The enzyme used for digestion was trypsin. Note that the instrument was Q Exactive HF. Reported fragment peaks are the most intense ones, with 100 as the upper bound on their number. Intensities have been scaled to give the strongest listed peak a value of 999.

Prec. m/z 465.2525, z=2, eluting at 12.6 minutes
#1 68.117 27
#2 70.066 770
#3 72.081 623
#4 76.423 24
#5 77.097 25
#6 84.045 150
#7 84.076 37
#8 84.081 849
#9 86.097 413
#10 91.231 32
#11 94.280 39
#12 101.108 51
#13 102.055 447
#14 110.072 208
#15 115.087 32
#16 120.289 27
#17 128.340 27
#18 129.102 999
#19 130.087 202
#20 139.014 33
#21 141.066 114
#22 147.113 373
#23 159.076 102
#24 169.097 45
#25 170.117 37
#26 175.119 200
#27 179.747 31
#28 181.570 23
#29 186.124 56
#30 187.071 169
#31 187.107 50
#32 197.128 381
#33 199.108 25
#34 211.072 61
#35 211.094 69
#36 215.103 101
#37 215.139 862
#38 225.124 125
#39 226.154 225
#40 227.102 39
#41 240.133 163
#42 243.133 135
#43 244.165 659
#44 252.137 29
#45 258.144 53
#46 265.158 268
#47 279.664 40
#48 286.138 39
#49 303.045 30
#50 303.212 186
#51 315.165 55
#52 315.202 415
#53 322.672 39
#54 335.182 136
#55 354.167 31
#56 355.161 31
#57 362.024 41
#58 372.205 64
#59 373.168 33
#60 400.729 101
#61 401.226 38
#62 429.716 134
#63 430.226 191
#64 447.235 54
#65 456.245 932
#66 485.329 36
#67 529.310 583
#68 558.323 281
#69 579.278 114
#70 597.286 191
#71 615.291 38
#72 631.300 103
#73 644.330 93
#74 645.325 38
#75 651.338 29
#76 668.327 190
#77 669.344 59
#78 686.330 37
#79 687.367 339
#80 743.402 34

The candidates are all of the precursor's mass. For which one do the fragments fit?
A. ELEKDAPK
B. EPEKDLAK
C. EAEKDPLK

Best fit: A
The counts of b and y ions that match are 11 for A, 3 for B and 2 for C.

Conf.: 0.99
Annotation:
P immonium	70.07
E-H2O immonium	84.05
K-NH3 immonium	84.08
L/I immonium	86.10
K immonium	101.11
a1	102.06
y1-H2O	129.10
y1-NH3	130.09
y1	147.11
internal DA-CO	159.08
internal AP	169.10
internal DA	187.07
a2	215.14
b2-H2O	225.12
y2-H2O	226.15
internal EK-H2O	240.13
b2	243.13
y2	244.17
internal EK	258.14
y5²⁺	279.66
internal KDA	315.17
y3	315.20
y6-H2O²⁺	335.18
b3-H2O	354.17
internal EKD-H2O	355.16
internal EKD	373.17
y7²⁺	400.73
y4	430.23
precursor-H2O²⁺	456.25
y5	558.32
b5-H2O	597.29
b5	615.29
b6-H2O	668.33
b6	686.33
y6	687.37